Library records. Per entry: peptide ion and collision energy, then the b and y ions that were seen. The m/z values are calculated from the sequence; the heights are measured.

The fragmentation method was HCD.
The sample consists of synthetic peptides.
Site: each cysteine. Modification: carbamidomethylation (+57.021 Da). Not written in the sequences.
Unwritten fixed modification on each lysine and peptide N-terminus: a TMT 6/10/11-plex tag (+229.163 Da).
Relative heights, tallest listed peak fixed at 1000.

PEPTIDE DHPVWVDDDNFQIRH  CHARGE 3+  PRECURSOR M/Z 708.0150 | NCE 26
482.256 [1000] "b2"
156.077 [810] "y1"
432.732 [630] "b5(2+)"
678.377 [550] "b4"
339.692 [480] "b4(2+)"
1159.513 [420] "y9"
1444.660 [270] "y11"
1258.581 [240] "y10"
983.984 [230] "b14(2+)"
722.834 [200] "y11(2+)"
539.780 [180] "b7(2+)"
345.197 [160] "b1"
700.389 [160] "y5"
553.320 [150] "y4"
1044.486 [150] "y8"
312.178 [140] "y2"
929.459 [130] "y7"
425.262 [110] "y3"
654.807 [110] "b9(2+)"
814.432 [110] "y6"
597.293 [100] "b8(2+)"
849.391 [100] "b12(2+)"
407.720 [90] "y6(2+)"
522.747 [90] "y8(2+)"
711.828 [80] "b10(2+)"
1308.606 [80] "b9"
580.260 [70] "y9(2+)"
629.794 [70] "y10(2+)"
785.362 [70] "b11(2+)"
820.894 [70] "y13(2+)"
864.457 [70] "b5"

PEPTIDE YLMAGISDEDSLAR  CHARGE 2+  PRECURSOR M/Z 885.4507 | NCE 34
446.272 [1000] "y4"
393.234 [680] "b1"
506.318 [560] "b2"
690.342 [490] "y6"
637.358 [430] "b3"
175.119 [320] "y1"
1264.584 [310] "y12"
878.501 [290] "b6"
708.395 [280] "b4"
1133.543 [280] "y11"
1377.668 [280] "y13"
1062.506 [270] "y10"
1324.629 [270] "b10"
765.417 [250] "b5"
1080.560 [240] "b8"
561.299 [160] "y5"
892.401 [140] "y8"
965.533 [70] "b7"
805.369 [60] "y7"
1209.602 [60] "b9"
1411.661 [60] "b11"
1595.782 [60] "b13"
246.156 [50] "y2"
1005.485 [50] "y9"
359.240 [40] "y3"
1524.745 [30] "b12"

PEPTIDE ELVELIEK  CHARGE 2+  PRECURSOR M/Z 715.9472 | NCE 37
700.408 [1000] "b4"
359.213 [970] "b1"
813.492 [840] "b5"
472.297 [830] "b2"
571.365 [630] "b3"
860.529 [570] "y5"
376.276 [560] "y1"
505.318 [530] "y2"
618.402 [520] "y3"
731.486 [520] "y4"
926.576 [410] "b6"
959.597 [400] "y6"
1072.682 [360] "y7"
1055.619 [260] "b7"

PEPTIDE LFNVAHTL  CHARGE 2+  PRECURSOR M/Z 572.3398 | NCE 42
604.366 [1000] "b3"
703.434 [570] "b4"
774.471 [410] "b5"
490.323 [240] "b2"
343.254 [230] "b1"
233.150 [60] "y2"
370.208 [50] "y3"
506.793 [30] "b7(2+)"
132.102 [20] "y1"
456.269 [20] "b6(2+)"

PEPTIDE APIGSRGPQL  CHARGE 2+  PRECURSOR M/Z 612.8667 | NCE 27
301.207 [1000] "b1"
924.526 [410] "y9"
547.319 [130] "b9(2+)"
406.253 [120] "b6(2+)"
414.235 [60] "y4"
462.767 [60] "y9(2+)"
434.764 [50] "b7(2+)"
511.344 [50] "b3"
357.213 [40] "y3"
483.290 [30] "b8(2+)"
655.398 [30] "b5"
714.389 [30] "y7"
568.366 [20] "b4"
811.499 [20] "b6"
398.260 [10] "b2"

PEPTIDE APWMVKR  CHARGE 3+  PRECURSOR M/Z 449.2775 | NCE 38
523.313 [1000] "y6(2+)"
301.207 [650] "b1"
175.119 [550] "y1"
584.339 [450] "b3"
586.357 [380] "b6(2+)"
715.380 [270] "b4"
398.260 [100] "b2"
814.448 [60] "b5"
381.747 [50] "y4(2+)"
474.786 [50] "y5(2+)"
266.692 [40] "y2(2+)"
631.445 [40] "y3"
762.486 [30] "y4"
316.226 [20] "y3(2+)"
532.377 [20] "y2"

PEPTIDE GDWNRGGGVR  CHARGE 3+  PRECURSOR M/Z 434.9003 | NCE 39
402.219 [1000] "b2"
451.241 [940] "y8(2+)"
445.252 [680] "y5"
175.119 [590] "y1"
515.257 [450] "b8(2+)"
388.230 [180] "y4"
588.298 [170] "b3"
564.791 [150] "b9(2+)"
429.725 [90] "b5(2+)"
702.341 [90] "b4"
331.209 [70] "y3"
287.192 [50] "b1"
301.180 [50] "y6(2+)"
358.202 [40] "y7(2+)"
486.746 [40] "b7(2+)"
508.755 [40] "y9(2+)"
274.187 [30] "y2"
194.619 [20] "y4(2+)"
1029.506 [20] "b8"
458.235 [10] "b6(2+)"

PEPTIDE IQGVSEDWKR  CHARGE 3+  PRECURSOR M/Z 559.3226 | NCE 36
359.732 [1000] "y3(2+)"
958.504 [400] "b7"
175.119 [260] "y1"
667.357 [230] "y9(2+)"
417.245 [210] "y4(2+)"
528.334 [170] "b3"
751.424 [170] "b9(2+)"
343.254 [150] "b1"
627.403 [140] "b4"
471.313 [90] "b2"
843.477 [90] "b6"
603.327 [80] "y8(2+)"
714.435 [70] "b5"
1049.558 [50] "y6"
718.456 [40] "y3"
266.692 [30] "y2(2+)"
525.282 [30] "y6(2+)"
1205.648 [30] "y8"
574.817 [20] "y7(2+)"
1144.584 [20] "b8"
481.766 [10] "y5(2+)"
833.483 [10] "y4"

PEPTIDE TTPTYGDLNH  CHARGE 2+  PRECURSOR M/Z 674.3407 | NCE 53
156.077 [1000] "y1"
331.218 [680] "b1"
432.266 [620] "b2"
630.366 [200] "b4"
270.120 [80] "y2"
965.478 [40] "b7"
850.451 [20] "b6"
793.429 [10] "b5"

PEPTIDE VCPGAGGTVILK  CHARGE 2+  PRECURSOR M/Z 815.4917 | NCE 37
329.239 [1000] "b1"
489.269 [960] "b2"
376.276 [950] "y1"
1141.714 [740] "y10"
489.360 [670] "y2"
602.444 [480] "y3"
1028.540 [390] "b9"
1301.745 [370] "y11"
916.603 [350] "y7"
929.471 [300] "b8"
714.381 [230] "b5"
701.512 [190] "y4"
643.344 [180] "b4"
1254.708 [180] "b11"
1044.661 [170] "y9"
771.402 [130] "b6"
859.581 [130] "y6"
987.640 [120] "y8"
802.560 [100] "y5"
828.424 [100] "b7"
651.376 [80] "y11(2+)"
586.322 [30] "b3"